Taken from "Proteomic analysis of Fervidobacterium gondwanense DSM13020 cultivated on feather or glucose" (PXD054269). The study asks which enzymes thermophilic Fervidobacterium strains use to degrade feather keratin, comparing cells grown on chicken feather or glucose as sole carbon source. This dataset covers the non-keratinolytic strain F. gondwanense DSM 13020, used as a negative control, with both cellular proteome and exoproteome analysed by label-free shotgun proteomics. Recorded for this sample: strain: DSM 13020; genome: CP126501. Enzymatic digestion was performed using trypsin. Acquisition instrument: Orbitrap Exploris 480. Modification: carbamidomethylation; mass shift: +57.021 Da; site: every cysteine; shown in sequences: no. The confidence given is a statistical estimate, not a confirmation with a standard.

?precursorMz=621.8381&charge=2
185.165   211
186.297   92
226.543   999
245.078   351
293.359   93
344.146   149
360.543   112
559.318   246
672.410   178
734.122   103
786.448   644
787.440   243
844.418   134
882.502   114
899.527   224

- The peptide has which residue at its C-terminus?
  Arginine, written R.

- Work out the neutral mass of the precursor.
  Neutral mass = 2 × (m/z − 1.00728) = 1241.662 Da.

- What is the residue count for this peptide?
  The peptide is 11 residues long.

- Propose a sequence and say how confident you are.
  #1 EDVINIEGVVR: firm

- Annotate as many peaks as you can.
  b2 (245.08), b3 (344.15), y5 (559.32), y6 (672.41), y7 (786.45), y8-NH3 (882.50), y8 (899.53)

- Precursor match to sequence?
  Since the calculated m/z is 621.8381, the error works out to +0.1 ppm.

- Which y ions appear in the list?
  y5, y6, y7 and y8.

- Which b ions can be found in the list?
  b2 and b3.

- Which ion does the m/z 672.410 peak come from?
  The peak at m/z 672.410 is y6: the last 6 residues (IEGVVR), charge 1+.